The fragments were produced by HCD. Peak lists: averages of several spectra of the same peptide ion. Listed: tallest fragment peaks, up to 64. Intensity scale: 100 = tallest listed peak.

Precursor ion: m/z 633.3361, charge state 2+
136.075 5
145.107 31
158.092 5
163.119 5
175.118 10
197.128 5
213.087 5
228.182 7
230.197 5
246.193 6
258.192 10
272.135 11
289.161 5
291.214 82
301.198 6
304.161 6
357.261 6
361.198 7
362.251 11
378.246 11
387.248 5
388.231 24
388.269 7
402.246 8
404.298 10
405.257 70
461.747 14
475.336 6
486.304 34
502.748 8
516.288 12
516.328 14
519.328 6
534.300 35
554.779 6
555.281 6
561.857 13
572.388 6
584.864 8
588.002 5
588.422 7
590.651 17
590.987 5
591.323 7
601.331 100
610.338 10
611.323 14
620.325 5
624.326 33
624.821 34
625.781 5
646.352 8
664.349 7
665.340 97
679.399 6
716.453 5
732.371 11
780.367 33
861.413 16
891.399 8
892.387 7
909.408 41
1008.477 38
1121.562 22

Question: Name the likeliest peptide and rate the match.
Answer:
  (+144.10)-LVEDMENK(+144.10): firm, 99%

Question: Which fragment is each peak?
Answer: 291.214 [y1], 405.257 [y2], 534.300 [y3], 665.340 [y4], 780.367 [y5], 909.408 [y6], 1008.477 [y7], 258.192 [b1], 357.261 [b2], 486.304 [b3], 601.331 [b4], 732.371 [b5], 861.413 [b6], 387.248 [y2-H2O], 388.231 [y2-NH3], 516.288 [y3-H2O], 891.399 [y6-H2O], 892.387 [y6-NH3], 230.197 [a1], 624.326 [p-H2O^2+], 624.821 [p-NH3^2+], 145.107 [intact tag]

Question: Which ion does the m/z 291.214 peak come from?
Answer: The identity of the m/z 291.214 peak is y1: the last residue (K), charge 1+.

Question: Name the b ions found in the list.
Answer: b1, b2, b3, b4, b5 and b6.

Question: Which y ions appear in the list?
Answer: y1, y2, y3, y4, y5, y6 and y7.